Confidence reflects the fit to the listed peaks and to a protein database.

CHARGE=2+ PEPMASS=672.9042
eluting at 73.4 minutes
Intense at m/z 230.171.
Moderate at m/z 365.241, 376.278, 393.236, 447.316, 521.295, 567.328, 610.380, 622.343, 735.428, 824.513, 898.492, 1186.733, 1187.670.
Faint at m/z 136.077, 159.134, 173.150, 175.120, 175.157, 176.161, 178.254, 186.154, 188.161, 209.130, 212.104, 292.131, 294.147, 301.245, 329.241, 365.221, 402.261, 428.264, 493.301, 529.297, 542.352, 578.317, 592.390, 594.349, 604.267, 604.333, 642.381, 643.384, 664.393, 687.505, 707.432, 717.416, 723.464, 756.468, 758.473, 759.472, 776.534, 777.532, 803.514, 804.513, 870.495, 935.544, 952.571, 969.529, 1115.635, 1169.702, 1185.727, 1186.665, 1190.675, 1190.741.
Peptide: [+229.1629]-YQTIYAK[+229.1629]
Posterior probability: 99%
Molecular formula: C58[13C]8H103N11[15N]2O16
Calculated monoisotopic mass: 1343.7855 Da
Precursor error: +6.2 ppm
Matched intensity: 65%
From protein: S-adenosylmethionine:tRNA ribosyltransferase-isomerase (queA, B8FQV3)
Measured neutral mass: 1343.794 Da
Order not fixed by the main ion series: none
Annotated peaks:
376.278 → y1+
447.316 → y2+
610.380 → y3+
723.464 → y4+
824.513 → y5+
952.571 → y6+
393.236 → b1+
521.295 → b2+
622.343 → b3+
735.428 → b4+
898.492 → b5+
969.529 → b6+
935.544 → y6-NH3+
604.333 → b3-H2O+
717.416 → b4-H2O+
365.241 → a1+
493.301 → a2+
594.349 → a3+
707.432 → a4+
870.495 → a5+
664.393 → precursor-NH3++
136.077 → Imm-Y
230.171 → whole tag

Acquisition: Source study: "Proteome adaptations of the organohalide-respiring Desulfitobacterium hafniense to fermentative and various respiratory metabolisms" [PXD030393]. Material from Desulfitobacterium hafniense DCB-2 was analysed. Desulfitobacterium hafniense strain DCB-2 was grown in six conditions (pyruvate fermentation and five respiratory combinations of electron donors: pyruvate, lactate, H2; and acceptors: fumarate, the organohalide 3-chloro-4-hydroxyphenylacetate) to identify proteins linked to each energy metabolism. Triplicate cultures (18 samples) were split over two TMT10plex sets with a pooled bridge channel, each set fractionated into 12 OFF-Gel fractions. The sample: strain: DCB-2; material: cells; extract: OFF-Gel peptide fraction; fraction: 12. The digesting enzyme was trypsin. Run on Orbitrap Fusion Lumos, fragmented with HCD.